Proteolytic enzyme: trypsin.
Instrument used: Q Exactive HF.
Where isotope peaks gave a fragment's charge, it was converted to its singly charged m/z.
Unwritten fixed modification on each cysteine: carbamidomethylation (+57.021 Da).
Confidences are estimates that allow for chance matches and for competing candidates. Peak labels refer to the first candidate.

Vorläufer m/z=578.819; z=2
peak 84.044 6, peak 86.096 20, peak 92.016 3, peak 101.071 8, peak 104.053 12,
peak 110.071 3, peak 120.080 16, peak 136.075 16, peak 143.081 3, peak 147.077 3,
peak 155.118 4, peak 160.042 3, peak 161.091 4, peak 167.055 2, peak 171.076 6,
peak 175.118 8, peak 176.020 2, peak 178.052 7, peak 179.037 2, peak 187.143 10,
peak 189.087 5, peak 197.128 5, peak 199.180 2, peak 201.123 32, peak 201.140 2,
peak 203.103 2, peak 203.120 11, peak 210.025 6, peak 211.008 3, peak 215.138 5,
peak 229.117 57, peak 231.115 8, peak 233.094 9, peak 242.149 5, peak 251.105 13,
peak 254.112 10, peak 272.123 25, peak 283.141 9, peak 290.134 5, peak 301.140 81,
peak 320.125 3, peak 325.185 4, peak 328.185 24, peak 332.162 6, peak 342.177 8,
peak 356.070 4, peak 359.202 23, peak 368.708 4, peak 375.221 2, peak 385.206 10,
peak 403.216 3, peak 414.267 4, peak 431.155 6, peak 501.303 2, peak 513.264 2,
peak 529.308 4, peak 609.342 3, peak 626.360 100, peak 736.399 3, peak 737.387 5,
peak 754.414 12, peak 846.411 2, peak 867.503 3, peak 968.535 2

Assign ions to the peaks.
Imm-Q-NH3 84.044
Imm-L/I 86.096
Imm-Q 101.071
a2 161.091
b2-H2O 171.076
y1 175.118
b2 189.087
b3-H2O 272.123
QPG internal 283.141
b3 290.134
y3-NH3 342.177
y3 359.202
y7-H2O 2+ 368.708
a4 375.221
b4-H2O 385.206
b4 403.216
b5-H2O 513.264
y5 529.308
y6 626.360
y7-H2O 736.399
y7-NH3 737.387
y7 754.414
y8 867.503

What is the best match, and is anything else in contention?
TSTLQPGIPSR
Match probability: 0.99

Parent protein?
Immunoglobulin kappa chain variable 19-93 (Igkv19-93, A0A0G2JFZ3), residues 71 to 81.